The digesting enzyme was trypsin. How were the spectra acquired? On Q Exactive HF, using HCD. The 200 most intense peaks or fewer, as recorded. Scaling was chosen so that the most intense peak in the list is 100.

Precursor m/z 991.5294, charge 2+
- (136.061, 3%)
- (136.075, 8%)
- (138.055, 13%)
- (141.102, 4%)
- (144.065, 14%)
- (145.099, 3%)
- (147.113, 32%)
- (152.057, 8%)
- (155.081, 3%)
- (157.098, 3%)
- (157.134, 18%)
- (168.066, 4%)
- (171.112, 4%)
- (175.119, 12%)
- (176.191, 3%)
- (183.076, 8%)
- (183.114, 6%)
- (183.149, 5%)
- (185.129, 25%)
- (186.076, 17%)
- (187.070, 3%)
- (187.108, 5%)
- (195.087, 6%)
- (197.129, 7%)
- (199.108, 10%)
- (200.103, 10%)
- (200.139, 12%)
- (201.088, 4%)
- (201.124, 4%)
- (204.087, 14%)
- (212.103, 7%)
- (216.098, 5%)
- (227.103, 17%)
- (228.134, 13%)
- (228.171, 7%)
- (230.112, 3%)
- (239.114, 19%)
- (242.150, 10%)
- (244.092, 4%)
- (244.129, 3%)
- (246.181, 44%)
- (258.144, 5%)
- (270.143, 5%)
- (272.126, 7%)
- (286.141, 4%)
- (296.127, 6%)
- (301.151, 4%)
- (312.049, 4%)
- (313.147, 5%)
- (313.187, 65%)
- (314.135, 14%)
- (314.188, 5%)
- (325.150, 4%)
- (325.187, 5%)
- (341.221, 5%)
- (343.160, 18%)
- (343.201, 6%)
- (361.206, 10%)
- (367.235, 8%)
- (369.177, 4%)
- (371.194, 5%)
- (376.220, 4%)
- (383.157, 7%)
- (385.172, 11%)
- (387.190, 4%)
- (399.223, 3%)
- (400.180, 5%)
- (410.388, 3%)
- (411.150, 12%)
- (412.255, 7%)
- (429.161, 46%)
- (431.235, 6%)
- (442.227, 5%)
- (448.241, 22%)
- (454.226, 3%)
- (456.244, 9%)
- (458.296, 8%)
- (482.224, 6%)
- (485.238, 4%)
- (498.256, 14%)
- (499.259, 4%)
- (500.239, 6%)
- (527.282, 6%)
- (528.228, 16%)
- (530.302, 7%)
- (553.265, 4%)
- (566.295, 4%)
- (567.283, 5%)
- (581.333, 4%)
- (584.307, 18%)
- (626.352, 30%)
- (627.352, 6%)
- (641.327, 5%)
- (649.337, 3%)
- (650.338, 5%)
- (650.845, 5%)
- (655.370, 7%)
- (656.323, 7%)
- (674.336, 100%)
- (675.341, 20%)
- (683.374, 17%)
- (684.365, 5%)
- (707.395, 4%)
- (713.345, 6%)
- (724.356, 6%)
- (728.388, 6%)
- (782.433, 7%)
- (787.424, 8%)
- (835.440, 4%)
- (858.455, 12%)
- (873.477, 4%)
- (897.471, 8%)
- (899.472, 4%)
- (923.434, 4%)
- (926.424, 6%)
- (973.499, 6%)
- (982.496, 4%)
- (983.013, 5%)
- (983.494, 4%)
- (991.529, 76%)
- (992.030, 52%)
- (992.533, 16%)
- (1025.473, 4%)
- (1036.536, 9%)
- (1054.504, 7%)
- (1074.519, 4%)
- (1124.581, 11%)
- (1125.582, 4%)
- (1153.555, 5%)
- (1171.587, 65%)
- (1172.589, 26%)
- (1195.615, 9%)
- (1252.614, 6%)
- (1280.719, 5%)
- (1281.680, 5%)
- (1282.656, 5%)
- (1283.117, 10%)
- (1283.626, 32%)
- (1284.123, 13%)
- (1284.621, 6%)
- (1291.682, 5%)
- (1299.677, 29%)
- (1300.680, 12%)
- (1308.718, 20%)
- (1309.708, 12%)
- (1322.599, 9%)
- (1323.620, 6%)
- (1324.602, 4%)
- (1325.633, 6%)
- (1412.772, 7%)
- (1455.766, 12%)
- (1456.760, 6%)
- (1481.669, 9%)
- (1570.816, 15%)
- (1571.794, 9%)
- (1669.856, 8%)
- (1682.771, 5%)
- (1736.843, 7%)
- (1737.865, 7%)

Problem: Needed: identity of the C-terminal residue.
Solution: Lysine, K.

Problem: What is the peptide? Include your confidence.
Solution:
* ALQVDGVKPTDALPESDVK | very strong

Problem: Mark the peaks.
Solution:
- 147.113: y1
- 157.098: int. GV
- 157.134: a2
- 171.112: int. PT-CO
- 185.129: b2
- 187.070: int. DA
- 199.108: int. PT
- 200.139: int. QV-CO
- 227.103: int. PE
- 228.134: int. QV
- 228.171: y2-H2O
- 242.150: int. LQ
- 246.181: y2
- 272.126: int. VDG
- 296.127: int. PTD-H2O
- 313.187: b3
- 314.135: int. PTD
- 314.188: b3 M+1
- 343.160: int. QVD
- 343.201: y3-H2O
- 361.206: y3
- 371.194: int. VDGV
- 385.172: int. PTDA
- 400.180: int. QVDG
- 412.255: b4
- 429.161: int. PESD
- 442.227: int. KPTD
- 448.241: y4
- 456.244: int. LQVD
- 498.256: int. PTDAL
- 499.259: int. PTDAL M+1
- 527.282: b5
- 528.228: int. PESDV
- 566.295: b6-H2O
- 567.283: b6-NH3
- 584.307: b6
- 650.338: y12²⁺
- 650.845: y12²⁺ M+1
- 656.323: y6-H2O
- 674.336: y6
- 675.341: y6 M+1
- 683.374: b7
- 728.388: y14²⁺
- 787.424: y7
- 835.440: y16²⁺
- 858.455: y8
- 899.472: y17²⁺
- 983.013: precursor-NH3²⁺
- 991.529: precursor²⁺
- 992.030: precursor²⁺ M+1
- 992.533: precursor²⁺ M+2
- 1074.519: y10
- 1124.581: b11
- 1125.582: b11 M+1
- 1171.587: y11
- 1172.589: y11 M+1
- 1195.615: b12
- 1280.719: a13
- 1281.680: y12-H2O
- 1282.656: y12-NH3
- 1291.682: b13-NH3
- 1299.677: y12
- 1300.680: y12 M+1
- 1308.718: b13
- 1455.766: y14
- 1456.760: y14 M+1
- 1570.816: y15
- 1669.856: y16

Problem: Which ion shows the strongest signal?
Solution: At m/z 674.336 the ion is y6, which denotes the last 6 residues (PESDVK), charge 1+.

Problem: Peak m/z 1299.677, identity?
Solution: The ion y12 accounts for m/z 1299.677: the last 12 residues (KPTDALPESDVK), charge 1+.

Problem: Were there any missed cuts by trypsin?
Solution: No.